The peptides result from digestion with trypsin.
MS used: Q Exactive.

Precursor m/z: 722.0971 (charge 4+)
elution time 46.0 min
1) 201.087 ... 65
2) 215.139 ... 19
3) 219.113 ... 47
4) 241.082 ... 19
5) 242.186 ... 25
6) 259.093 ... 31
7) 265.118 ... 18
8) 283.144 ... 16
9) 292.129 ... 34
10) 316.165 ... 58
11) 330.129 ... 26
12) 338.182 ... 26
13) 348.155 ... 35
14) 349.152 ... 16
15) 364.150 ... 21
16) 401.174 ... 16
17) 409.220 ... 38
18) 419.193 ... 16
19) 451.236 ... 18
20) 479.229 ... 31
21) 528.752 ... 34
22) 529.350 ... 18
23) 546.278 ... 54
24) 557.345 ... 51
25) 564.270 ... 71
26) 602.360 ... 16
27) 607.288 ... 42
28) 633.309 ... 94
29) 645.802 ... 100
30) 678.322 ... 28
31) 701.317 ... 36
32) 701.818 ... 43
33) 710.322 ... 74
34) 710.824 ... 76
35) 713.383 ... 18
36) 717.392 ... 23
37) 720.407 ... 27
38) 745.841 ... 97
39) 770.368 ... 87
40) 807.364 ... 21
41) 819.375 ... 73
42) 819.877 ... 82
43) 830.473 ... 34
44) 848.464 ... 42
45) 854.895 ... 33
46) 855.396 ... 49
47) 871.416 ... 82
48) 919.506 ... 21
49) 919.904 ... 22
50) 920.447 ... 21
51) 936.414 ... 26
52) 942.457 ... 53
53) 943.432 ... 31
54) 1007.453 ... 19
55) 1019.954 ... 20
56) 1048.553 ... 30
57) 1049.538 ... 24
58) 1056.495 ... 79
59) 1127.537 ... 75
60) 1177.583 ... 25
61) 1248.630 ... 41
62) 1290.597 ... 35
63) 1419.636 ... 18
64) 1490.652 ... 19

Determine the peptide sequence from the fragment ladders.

The precursor ion at m/z 722.0971 carries charge 4+, so its neutral mass is 2884.359 Da.

We read the y series from the C-terminus, starting from water plus a proton (19.018):
y2 338.182: +319.164 = tentatively R + Y, order unknown
y3 409.220: +71.038 = A
y4 546.278: +137.058 = H
y5 633.309: +87.031 = S
y6 770.368: +137.059 = H
y7 871.416: +101.048 = T
y8 942.457: +71.041 = A
y9 1056.495: +114.038 = N
y10 1127.537: +71.042 = A
y11 1290.597: +163.060 = Y
y12 1419.636: +129.039 = E
Last y ion to whole peptide (MH+): 1465.73 = residues left unassigned

Starting from a proton (1.007), the b series reads from the N-terminus:
b2 242.186: +241.179 = tentatively K + L/I, order unknown
b(n) 557.345: +315.159 = residues left unassigned
b(n) 720.407: +163.062 = Y
b(n) 848.464: +128.057 = Q
b(n) 919.506: +71.042 = A
b(n) 1048.553: +129.047 = E
b(n) 1177.583: +129.030 = E
b(n) 1248.630: +71.047 = A

Joining the ladders at b 1248.630 and y 1419.636: 218.11 = tentatively A + F, order unknown

These singly charged ions give only part of the sequence: [gap 241.179][gap 315.159]YQAEEA[gap 218.11]EYANATHSHA[gap 319.164].

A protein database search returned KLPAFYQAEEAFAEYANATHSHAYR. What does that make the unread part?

- KL: calculated 241.179, observed 241.179
- PAF: calculated 315.158, observed 315.159
- FA: calculated 218.106, observed 218.11
- YR: calculated 319.164, observed 319.164
Its calculated mass is 2884.357 Da, and the precursor gives 2884.359.

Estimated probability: 0.99
Assigned peaks:
645.80: y11 2+
745.84: y13 2+
633.31: y5
770.37: y6
871.42: y7
819.88: y14 2+ M+1
1056.50: y9
710.82: y12 2+ M+1
1127.54: y10
710.32: y12 2+
819.38: y14 2+
564.27: y10 2+
201.09: int AE
316.17: int PAF
546.28: y4
942.46: y8
557.35: b5
855.40: y15 2+ M+1
219.11: int AF
701.82: y12-H2O 2+ M+1
848.46: b7
607.29: int PAFYQ
1248.63: b11
409.22: y3
701.32: y12-H2O 2+
348.16: int EAF
1290.60: y11
528.75: y9 2+
292.13: int YQ
854.90: y15 2+
479.23: int PAFY
259.09: int EE
1048.55: b9
678.32: int PAFYQA
720.41: b6
330.13: int AEE
338.18: y2
242.19: b2
1177.58: b10
919.51: b8
364.15: int AEY
241.08: int EE-H2O
1419.64: y12
529.35: a5
349.15: int YAN
419.19: int EAFA